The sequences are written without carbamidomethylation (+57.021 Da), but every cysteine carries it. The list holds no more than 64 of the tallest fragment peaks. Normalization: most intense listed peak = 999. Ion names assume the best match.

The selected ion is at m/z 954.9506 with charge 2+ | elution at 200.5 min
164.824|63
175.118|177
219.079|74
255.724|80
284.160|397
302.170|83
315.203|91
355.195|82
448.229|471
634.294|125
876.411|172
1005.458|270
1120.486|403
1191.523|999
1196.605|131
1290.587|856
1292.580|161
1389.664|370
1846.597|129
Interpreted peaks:
175.118: y1 +R
448.229: y3 +WS
634.294: y5 +AD
876.411: y7 +LE
1005.458: y8 +E
1120.486: y9 +D
1191.523: y10 +A
1290.587: y11 +V
1389.664: y12 +V
302.170: b3 +TSL
284.160: b3-H2O
355.195: b4-H2O
219.079: internal AM[+15.9949]
Peptide: TSLAM[+15.9949]VVADELEADWSR, probability 99%
Calculated mass: 1907.8935 Da | Bond coverage: 10 of 16 | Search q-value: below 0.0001 | Organism: Pseudomonas aeruginosa | Measured neutral mass: 1907.887 Da | Residues the ladder does not order: T1-L3, A4-M5, L11-E12, A13-D14, W15-S16

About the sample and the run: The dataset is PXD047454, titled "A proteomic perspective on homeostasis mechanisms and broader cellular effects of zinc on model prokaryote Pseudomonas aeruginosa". The sample material stems from Pseudomonas aeruginosa PAO1. The sample: material: cells; medium: M9 minimal medium; time: 16 h (mid-log phase). Digestion enzyme: trypsin. Acquisition instrument: Q Exactive.